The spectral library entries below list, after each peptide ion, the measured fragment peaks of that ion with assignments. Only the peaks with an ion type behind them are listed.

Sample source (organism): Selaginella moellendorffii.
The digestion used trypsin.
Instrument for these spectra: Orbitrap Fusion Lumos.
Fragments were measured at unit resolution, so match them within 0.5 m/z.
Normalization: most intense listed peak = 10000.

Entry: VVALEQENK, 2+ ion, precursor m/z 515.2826
831.60,10000 y7
832.62,4075 y7+i
506.10,3313 precursor-H2O^2
383.33,3140 b4
760.58,2081 y6
647.47,1960 y5
501.34,1287 y4-NH3
199.15,1028 b2
355.28,1024 a4
500.34,729 y4-H2O
270.31,651 b3
761.63,617 y6+i
648.52,490 y5+i
769.54,443 b7
640.54,391 b6
883.68,311 b8
930.68,229 y8
390.39,200 y3
How sure: 0.99

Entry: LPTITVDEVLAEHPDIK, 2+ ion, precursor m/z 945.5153
1466.06,10000 y13
809.79,9714 y7
889.24,8594 y16^2
922.46,8451 y8
1265.89,6932 y11
816.36,6147 b15^2
936.96,5823 precursor-H2O^2
872.86,5538 b16^2
1631.16,4898 b15
1419.13,4793 b13
1081.97,3861 b10
740.64,3641 b7
1364.96,3635 y12
790.08,3628 y14^2
1264.04,3383 b12-H2O
738.74,3165 y6
How sure: 0.99